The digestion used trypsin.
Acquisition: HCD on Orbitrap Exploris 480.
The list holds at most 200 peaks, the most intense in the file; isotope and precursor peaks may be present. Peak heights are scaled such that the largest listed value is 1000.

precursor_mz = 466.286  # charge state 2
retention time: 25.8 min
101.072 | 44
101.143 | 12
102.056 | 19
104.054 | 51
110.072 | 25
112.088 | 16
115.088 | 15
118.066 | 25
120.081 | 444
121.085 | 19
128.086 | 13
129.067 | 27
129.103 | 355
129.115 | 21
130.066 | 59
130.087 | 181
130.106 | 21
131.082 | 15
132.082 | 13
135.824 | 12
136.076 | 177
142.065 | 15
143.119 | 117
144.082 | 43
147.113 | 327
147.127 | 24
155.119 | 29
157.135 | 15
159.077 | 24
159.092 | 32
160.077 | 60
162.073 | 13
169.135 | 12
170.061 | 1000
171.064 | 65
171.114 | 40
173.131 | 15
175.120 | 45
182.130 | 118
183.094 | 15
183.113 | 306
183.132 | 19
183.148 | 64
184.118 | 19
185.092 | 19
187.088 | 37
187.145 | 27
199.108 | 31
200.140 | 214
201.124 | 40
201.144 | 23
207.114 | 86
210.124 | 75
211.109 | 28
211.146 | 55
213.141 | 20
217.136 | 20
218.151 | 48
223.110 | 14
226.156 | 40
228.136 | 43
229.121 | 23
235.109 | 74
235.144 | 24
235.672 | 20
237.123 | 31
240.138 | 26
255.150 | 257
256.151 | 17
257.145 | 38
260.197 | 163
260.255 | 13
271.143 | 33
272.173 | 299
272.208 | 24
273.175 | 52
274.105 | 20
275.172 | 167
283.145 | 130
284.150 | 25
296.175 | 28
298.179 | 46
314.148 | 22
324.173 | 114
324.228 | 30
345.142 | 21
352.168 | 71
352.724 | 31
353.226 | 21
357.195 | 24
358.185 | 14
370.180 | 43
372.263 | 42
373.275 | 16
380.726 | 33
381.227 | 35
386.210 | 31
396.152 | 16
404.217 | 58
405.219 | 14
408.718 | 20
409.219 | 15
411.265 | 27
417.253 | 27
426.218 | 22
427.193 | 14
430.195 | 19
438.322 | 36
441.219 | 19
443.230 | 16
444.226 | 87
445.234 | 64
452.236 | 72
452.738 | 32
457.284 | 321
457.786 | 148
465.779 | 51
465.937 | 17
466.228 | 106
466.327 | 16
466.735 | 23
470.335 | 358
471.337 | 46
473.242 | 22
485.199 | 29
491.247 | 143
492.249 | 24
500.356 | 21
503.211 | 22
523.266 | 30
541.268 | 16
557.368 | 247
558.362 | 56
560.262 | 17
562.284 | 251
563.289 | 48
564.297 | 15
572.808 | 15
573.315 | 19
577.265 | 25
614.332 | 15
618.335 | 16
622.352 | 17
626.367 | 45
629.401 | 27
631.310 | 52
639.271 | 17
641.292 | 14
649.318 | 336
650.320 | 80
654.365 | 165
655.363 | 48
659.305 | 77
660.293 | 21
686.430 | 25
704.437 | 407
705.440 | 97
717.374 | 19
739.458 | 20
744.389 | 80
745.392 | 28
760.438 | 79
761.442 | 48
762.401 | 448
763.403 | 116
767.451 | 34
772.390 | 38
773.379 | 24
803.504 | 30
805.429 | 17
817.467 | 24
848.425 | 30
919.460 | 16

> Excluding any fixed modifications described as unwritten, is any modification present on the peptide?
No modification to report.

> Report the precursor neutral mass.
Applying (m/z − 1.00728) × 2 yields 930.557 Da.

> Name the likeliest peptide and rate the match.
QVFSPIIK
ID confidence: 99%

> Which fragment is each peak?
101.072 -> a1+, 120.081 -> imm(F), 121.085 -> imm(F) 13C, 129.103 -> y1-H2O+, 130.087 -> y1-NH3+, 147.113 -> y1+, 200.140 -> a2+, 201.144 -> a2+ 13C, 210.124 -> b2-H2O+, 211.109 -> b2-NH3+, 228.136 -> b2+, 235.672 -> y4++, 260.197 -> y2+, 298.179 -> internal SPI, 324.228 -> internal PII, 352.724 -> y6++, 353.226 -> y6++ 13C, 357.195 -> b3-H2O+, 411.265 -> internal SPII, 444.226 -> b4-H2O+, 457.284 -> prec-H2O++, 457.786 -> prec-H2O++ 13C, 470.335 -> y4+, 471.337 -> y4+ 13C, 557.368 -> y5+, 654.365 -> b6-H2O+, 655.363 -> b6-H2O+ 13C, 686.430 -> y6-H2O+, 704.437 -> y6+, 705.440 -> y6+ 13C, 767.451 -> b7-H2O+, 803.504 -> y7+

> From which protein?
Ferredoxin--NADP+ reductase (SAMN02745219_02205, A0A1M6I5J4, Desulfofundulus thermosubterraneus), residues 8 to 15.

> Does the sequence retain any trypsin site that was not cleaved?
Missed cleavages: none.